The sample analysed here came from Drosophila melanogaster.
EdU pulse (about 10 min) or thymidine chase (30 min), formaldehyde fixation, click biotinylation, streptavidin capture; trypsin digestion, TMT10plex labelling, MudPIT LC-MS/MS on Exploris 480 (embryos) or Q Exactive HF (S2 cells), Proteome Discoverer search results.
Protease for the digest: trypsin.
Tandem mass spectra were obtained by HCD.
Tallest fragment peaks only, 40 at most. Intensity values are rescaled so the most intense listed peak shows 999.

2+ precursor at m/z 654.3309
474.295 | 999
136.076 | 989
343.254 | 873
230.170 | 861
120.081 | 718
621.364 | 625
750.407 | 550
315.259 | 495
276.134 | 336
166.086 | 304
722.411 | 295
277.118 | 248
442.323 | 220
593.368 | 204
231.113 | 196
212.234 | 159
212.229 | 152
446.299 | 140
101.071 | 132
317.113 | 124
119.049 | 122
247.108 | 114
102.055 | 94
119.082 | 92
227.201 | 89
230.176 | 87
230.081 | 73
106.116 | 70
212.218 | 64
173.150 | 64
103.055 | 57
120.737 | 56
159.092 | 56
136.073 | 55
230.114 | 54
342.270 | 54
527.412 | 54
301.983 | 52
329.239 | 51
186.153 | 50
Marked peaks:
| m/z | ion |
|---|---|
| 166.086 | y1 +F |
| 343.254 | b1 +[TMT6plex]-I |
| 474.295 | b2 +M |
| 621.364 | b3 +F |
| 750.407 | b4 +E |
| 276.134 | y2-H2O |
| 277.118 | y2-NH3 |
| 315.259 | a1 |
| 446.299 | a2 |
| 593.368 | a3 |
| 722.411 | a4 |
| 230.114 | int TQ |
| 101.071 | Imm-Q |
| 102.055 | Imm-E |
| 120.081 | Imm-F |
| 136.076 | Imm-Y |
| 230.170 | whole tag |
Match: [TMT6plex]-IMFEYTQF
Estimated probability: 95%
Chemical formula: C60[13C]4H91N10[15N]O16S; Calculated monoisotopic mass: 1306.6471 Da; Precursor mass error: +0.1 ppm; Intensity explained: 79%; Bond coverage: 5 of 7; Species: Drosophila melanogaster; Cleavage: one end was not made by the enzyme